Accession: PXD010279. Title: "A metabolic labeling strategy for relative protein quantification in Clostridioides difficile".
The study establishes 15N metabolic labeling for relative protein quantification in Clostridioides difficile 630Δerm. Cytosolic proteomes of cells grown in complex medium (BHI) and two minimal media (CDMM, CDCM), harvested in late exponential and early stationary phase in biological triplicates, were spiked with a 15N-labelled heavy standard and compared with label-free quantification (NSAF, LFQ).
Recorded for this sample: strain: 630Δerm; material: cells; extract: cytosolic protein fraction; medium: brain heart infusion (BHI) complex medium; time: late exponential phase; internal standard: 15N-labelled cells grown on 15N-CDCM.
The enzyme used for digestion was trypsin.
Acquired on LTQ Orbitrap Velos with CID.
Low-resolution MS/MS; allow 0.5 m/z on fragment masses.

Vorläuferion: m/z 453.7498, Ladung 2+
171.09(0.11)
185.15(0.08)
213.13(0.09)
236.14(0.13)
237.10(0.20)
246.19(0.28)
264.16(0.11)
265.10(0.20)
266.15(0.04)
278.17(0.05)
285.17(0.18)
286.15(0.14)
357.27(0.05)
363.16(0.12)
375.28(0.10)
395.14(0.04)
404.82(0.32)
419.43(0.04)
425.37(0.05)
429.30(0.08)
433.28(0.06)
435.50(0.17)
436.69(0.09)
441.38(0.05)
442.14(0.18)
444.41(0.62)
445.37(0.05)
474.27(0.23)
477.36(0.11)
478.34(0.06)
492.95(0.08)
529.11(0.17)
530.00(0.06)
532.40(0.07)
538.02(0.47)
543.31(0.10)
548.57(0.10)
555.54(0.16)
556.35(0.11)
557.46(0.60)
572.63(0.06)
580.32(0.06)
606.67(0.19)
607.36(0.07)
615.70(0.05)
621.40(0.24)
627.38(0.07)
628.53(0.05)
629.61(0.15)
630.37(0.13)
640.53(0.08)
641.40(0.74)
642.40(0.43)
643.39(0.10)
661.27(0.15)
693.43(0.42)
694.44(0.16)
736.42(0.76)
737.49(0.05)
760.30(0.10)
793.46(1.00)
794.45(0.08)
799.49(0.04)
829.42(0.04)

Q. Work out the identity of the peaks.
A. {"y7": 793.46, "y6": 736.42, "p-H2O^2+": 444.41, "y2": 246.19, "y5": 621.40, "y4": 474.27, "b6": 661.27, "b3": 286.15, "b2": 171.09, "y3": 375.28, "b7": 760.30, "y7 iso1": 794.45, "b5": 532.40, "b4": 433.28, "y6 iso1": 737.49, "y3-H2O": 357.27}

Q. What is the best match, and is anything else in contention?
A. IGDFVEVK (almost certain, 99%)

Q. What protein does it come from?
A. Bifunctional protein GlmU (glmU, Q181B4), residues 342 to 349.

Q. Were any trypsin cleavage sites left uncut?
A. It has none.

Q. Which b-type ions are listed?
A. b2, b3, b4, b5, b6 and b7.

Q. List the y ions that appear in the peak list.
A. y2, y3, y4, y5, y6 and y7.